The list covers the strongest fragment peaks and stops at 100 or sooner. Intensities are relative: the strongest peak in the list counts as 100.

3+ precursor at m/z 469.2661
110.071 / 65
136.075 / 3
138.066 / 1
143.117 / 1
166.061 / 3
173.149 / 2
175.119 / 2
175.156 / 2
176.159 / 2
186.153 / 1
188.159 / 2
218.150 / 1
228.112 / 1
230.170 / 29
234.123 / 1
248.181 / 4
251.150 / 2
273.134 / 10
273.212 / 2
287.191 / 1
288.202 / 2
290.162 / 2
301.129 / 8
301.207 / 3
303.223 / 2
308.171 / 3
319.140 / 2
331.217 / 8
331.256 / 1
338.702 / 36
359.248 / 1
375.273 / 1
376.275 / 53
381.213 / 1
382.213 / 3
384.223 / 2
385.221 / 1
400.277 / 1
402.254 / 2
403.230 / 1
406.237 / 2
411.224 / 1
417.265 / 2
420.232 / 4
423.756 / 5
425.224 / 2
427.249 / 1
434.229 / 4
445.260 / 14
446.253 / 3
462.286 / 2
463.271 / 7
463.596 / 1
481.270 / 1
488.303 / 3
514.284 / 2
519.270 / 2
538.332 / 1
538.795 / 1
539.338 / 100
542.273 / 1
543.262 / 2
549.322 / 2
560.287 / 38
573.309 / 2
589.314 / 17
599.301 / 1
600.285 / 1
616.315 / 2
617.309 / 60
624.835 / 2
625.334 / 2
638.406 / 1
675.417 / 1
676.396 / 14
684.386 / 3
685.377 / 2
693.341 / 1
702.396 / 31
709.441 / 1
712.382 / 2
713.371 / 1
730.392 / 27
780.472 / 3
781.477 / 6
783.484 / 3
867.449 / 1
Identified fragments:
376.28	y1
539.34	y2
676.40	y3
338.70	y3^2
423.76	y5^2
481.27	y6^2
331.22	b1
445.26	b2
560.29	b3
617.31	b4
730.39	b5
867.45	b6
434.23	b6^2
359.25	y1-NH3
427.25	b2-H2O
542.27	b3-H2O
543.26	b3-NH3
599.30	b4-H2O
600.29	b4-NH3
712.38	b5-H2O
713.37	b5-NH3
425.22	b6-H2O^2
303.22	a1
417.27	a2
589.31	a4
702.40	a5
251.15	internal IH
273.13	internal HY-CO
301.13	internal HY
308.17	internal GIH
110.07	imm(H)
136.08	imm(Y)
230.17	whole tag
Likeliest peptide: (+229.16)-TNN(+0.98)GIHYK(+229.16)
Match probability: 0.99
Modified residues: a TMT 6/10/11-plex tag on the N-terminus, deamidation on N3 and a TMT 6/10/11-plex tag on K8 | Calculated mass: 1404.7767 Da | Cleavages seen: 7 of 7 | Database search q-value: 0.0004 | Precursor neutral mass: 1404.776 Da | Order not fixed by the main ion series: none

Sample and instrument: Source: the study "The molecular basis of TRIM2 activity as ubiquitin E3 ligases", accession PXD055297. The study's record names Homo sapiens and Mus musculus. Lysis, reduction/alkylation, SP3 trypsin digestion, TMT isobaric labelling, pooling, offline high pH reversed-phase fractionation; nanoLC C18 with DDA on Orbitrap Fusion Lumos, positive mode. Digestion was done with trypsin. Fragmented by HCD.